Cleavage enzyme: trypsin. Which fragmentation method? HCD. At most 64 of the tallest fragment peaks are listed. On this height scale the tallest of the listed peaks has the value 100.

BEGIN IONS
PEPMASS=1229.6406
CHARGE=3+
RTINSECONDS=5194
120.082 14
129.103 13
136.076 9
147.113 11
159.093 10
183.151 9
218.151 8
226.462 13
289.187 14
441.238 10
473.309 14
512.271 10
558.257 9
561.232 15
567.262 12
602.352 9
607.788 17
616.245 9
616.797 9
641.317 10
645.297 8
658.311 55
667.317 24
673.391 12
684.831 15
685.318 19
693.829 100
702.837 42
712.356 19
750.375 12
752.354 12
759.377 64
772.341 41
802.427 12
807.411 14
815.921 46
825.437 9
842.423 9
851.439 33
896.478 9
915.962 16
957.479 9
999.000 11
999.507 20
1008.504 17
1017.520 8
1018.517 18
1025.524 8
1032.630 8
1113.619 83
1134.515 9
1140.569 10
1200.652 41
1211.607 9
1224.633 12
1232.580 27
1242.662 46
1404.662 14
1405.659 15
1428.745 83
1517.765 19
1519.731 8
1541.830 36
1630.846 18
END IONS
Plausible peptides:
1. RPASNMDPYTVTALLAETTILWEPTLEAEALAAK, 98%
Chemical formula: C165H264N40O53S
Calculated monoisotopic mass: 3685.8913 Da
Explained intensity: 75%
Backbone bonds with an ion: 20 of 33
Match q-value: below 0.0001
Order taken from the database: R1-D7, P8-T10, T18-I20, P24-L26, A30-L31
Fragment assignments:
ion	m/z
y1-H2O	129.103
Imm-Y	136.076
y1	147.113
Imm-W	159.093
y2	218.151
y3	289.187
internal EPTL	441.238
y5	473.309
internal PTLEA	512.271
b10-H2O++	558.257
b10++	567.262
y6	602.352
b11-H2O++	607.788
internal PASNMD	616.245
b11++	616.797
internal PTLEAE	641.317
b12-H2O++	658.311
b12++	667.317
y7	673.391
b13-H2O++	693.829
b13++	702.837
b14-H2O++	750.375
b14++	759.377
b7	772.341
y8	802.427
b15-NH3++	807.411
b15++	815.921
b16++	851.439
b17++	915.962
b18-H2O++	957.479
b19-NH3++	1008.504
y11	1113.619
b11	1232.580
y12	1242.662
b13	1404.662
b13 isotope	1405.659
y13	1428.745
y14	1541.830
b15	1630.846